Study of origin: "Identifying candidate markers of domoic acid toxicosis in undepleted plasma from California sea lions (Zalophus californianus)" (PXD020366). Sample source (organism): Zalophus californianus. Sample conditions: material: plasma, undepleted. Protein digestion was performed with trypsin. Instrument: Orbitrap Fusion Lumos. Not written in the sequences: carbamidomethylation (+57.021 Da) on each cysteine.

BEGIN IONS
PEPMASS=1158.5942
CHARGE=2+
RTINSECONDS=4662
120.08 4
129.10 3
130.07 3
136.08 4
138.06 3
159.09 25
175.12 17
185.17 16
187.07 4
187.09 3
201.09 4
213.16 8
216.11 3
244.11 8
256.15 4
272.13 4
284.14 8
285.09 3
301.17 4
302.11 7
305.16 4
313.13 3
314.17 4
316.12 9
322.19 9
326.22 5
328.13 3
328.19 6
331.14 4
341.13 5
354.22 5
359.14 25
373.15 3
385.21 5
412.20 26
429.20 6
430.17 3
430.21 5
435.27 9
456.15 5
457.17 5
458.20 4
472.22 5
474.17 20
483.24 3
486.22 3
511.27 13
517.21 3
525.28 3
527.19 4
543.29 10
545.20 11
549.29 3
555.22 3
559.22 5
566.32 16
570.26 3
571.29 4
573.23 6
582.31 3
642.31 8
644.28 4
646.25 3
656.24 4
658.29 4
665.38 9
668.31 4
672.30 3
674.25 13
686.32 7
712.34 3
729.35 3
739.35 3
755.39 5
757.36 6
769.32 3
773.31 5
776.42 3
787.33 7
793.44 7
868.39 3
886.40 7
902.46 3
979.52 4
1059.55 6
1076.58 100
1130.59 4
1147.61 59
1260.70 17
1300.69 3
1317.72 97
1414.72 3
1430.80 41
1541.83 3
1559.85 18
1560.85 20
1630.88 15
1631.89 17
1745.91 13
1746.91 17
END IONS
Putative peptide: IVDGWDAEIGLAPWQVMLFR (very strong, 99%)
Modifications: none
Molecular formula: C109H162N26O28S
Bonds covered: 18 of 19
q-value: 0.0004
From protein: Prothrombin (F2, A0A6P9EW85)
Position in protein: 364-383
Measured neutral mass: 2315.174 Da
Peak identities: imm(F) at 120.08, imm(W) at 159.09, y_1 at 175.12, a_2 at 185.17, int(DA) at 187.07, int(AE) at 201.09, b_2 at 213.16, int(GW-CO) at 216.11, int(GW) at 244.11, int(PW-CO) at 256.15, int(VDG) at 272.13, int(PW) at 284.14, int(WD) at 302.11, y_2-NH3 at 305.16, int(AEI) at 314.17, int(DAE) at 316.12, y_2 at 322.19, b_3 at 328.19, int(DGW) at 359.14, b_4 at 385.21, int(PWQ) at 412.20, int(DAEI) at 429.20, y_3 at 435.27, int(VDGW) at 458.20, int(DGWD) at 474.17, int(PWQV) at 511.27, a_5 at 543.29, y_4-NH3 at 549.29, y_4 at 566.32, b_5 at 571.29, int(PWQVM) at 642.31, y_5 at 665.38, b_6-H2O at 668.31, b_6 at 686.32, b_7-H2O at 739.35, int(PWQVML) at 755.39, b_7 at 757.36, y_6-NH3 at 776.42, y_6 at 793.44, b_8-H2O at 868.39, b_8 at 886.40, y_7 at 979.52, y_8-NH3 at 1059.55, y_8 at 1076.58, y_9-NH3 at 1130.59, y_9 at 1147.61, y_10 at 1260.70, y_11-NH3 at 1300.69, y_11 at 1317.72, y_12 at 1430.80, y_13-H2O at 1541.83, y_13 at 1559.85, y_13+i at 1560.85, y_14 at 1630.88, y_14+i at 1631.89, y_15 at 1745.91, y_15+i at 1746.91